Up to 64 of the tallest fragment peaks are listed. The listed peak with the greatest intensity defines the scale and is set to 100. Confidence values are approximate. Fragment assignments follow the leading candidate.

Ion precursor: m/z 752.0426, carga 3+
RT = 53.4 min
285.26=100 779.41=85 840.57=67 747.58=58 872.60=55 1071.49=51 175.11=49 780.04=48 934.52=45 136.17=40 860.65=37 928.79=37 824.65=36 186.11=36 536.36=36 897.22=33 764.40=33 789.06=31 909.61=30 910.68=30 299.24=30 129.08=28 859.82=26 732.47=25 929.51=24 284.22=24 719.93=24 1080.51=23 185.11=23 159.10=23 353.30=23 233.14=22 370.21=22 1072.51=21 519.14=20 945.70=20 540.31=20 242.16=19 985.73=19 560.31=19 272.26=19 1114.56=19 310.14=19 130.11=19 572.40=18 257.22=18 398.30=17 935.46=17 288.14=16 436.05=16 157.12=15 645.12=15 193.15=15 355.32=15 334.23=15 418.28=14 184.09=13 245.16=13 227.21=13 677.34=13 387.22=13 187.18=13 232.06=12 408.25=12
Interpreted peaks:
285.26: b3
779.41: y15++
872.60: y17++
1071.49: y11
175.11: y1
934.52: y10
928.79: y18++
536.36: y11++
897.22: b18++
764.40: y8
129.08: a2
1072.51: y11 iso1
985.73: y19++
257.22: a3
398.30: b4
935.46: y10 iso1
157.12: b2
677.34: y7
232.06: y2 or y4++
Peptide matches:
- VGQIIGEPM[Oxidation]ELHGLSSGAETGR | near certain, 99%
Modifications: oxidation on M9
Monoisotopic mass: 2253.1059 Da
Error: +0.0 ppm
Intensity explained: 39%
Cleavages seen: 11 of 21
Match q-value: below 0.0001
Protein: Oligopeptide transport ATP-binding protein AppF (MSMEG_0639, A0QQ61)
Organism: Mycolicibacterium smegmatis
Observed mass: 2253.106 Da

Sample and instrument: The sample was taken from Mycolicibacterium smegmatis. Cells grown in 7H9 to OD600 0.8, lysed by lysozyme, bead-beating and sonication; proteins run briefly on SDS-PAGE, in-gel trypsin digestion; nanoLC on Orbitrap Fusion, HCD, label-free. Sample details: material: whole cells; medium: Middlebrook 7H9; time: mid-exponential phase (OD600 0.8); genotype: wild type. Proteins were subjected to digestion with trypsin. Acquired on Orbitrap Fusion. Expect fragment mass errors of up to 0.5 m/z.